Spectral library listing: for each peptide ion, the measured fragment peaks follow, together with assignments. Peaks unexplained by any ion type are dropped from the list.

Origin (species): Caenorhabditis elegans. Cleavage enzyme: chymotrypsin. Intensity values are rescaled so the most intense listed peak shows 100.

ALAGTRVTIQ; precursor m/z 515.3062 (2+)
101.071	1	Imm-Q
130.050	14	y1-NH3
147.077	26	y1
157.134	65	a2
185.129	36	b2
197.129	1	int. TI-H2O
215.139	1	int. TI
256.166	2	b3
260.161	5	y2
386.215	3	int. AGTR
570.337	5	b6
616.379	3	y5
641.412	2	a7
669.406	2	b7
699.416	9	y6-H2O
717.427	8	y6
742.458	6	a8
752.442	3	b8-H2O
756.437	2	y7-H2O
770.453	12	b8
774.448	38	y7
827.475	6	y8-H2O
845.485	100	y8
855.542	20	a9
883.538	6	b9
958.575	1	y9
Confidence: high, 99%

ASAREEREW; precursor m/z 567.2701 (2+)
131.081	48	a2
159.076	56	b2
159.092	49	Imm-W
205.097	48	y1
316.130	43	y2-H2O
369.189	13	b4-NH3
473.215	13	y3-NH3
487.263	28	a5
490.242	48	y3
515.258	50	b5
616.306	27	a6
619.285	80	y4
644.301	56	b6
730.317	21	y5-H2O
748.327	100	y5
783.375	70	b7-NH3
800.403	98	b7
887.404	79	y6-NH3
901.451	72	a8
912.418	93	b8-NH3
929.445	93	b8
958.438	83	y7-NH3
975.466	19	y7
1045.472	55	y8-NH3
1062.497	13	y8
Confidence: high, 99%

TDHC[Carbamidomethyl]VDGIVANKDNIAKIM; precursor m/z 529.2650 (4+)
263.143	26	y2
270.181	5	int. GIV
285.156	12	int. VAN
299.172	5	int. NIA
313.224	8	int. IAK
336.131	12	b3-H2O
343.162	10	int. DNI
354.141	25	b3
391.238	17	y3
413.126	5	int. DHC[Carbamidomethyl]
414.198	9	int. DNIA
429.210	6	int. ANKD
462.275	20	y4
471.256	5	int. KDNI
486.178	15	a4
512.195	8	int. DHC[Carbamidomethyl]V
514.173	31	b4
585.245	29	a5
613.242	23	b5
710.259	6	b6-H2O
728.268	21	b6
757.295	15	a7
767.280	14	b7-H2O
785.290	100	b7
804.430	13	y7
870.379	23	a8
880.364	10	b8-H2O
898.373	35	b8
932.526	14	y8
1046.568	15	y9
1117.604	33	y10
1216.675	18	y11
Confidence: high, 99%

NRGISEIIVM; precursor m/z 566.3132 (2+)
150.058	21	y1
185.165	4	int. IV-CO
201.123	3	int. IS
213.160	4	int. IV
249.127	22	y2
254.125	2	b2-NH3
329.169	2	b6^2
441.258	2	b4
528.293	2	b5
629.339	5	a6
657.333	74	b6
742.423	17	a7
770.416	100	b7
855.506	53	a8
883.501	65	b8
954.575	11	a9
982.569	8	b9
Confidence: high, 99%

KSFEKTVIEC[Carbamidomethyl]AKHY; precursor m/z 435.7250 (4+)
182.081	28	y1
199.108	15	b2-NH3
301.130	14	y2-H2O
319.140	100	y2
341.183	5	int. EKT-H2O
343.107	5	int. EC[Carbamidomethyl]A-H2O
346.176	8	b3-NH3
359.193	4	int. EKT
360.171	10	int. C[Carbamidomethyl]AK
361.118	7	int. EC[Carbamidomethyl]A
363.203	4	b3
364.151	11	int. SFE
403.165	8	int. IEC[Carbamidomethyl]
405.215	4	int. FEK
447.234	18	y3
464.251	5	a4
474.201	6	int. IEC[Carbamidomethyl]A
474.236	6	b4-H2O
492.246	14	b4
497.230	5	int. C[Carbamidomethyl]AKH
518.273	23	y4
560.777	7	y9^2
603.315	6	b5-NH3
620.340	13	b5
678.304	58	y5
689.347	4	y11^2
789.335	51	y6-H2O
807.346	64	y6
920.430	68	y7
1019.499	17	y8
1120.546	7	y9
1248.644	5	y10
Confidence: high, 99%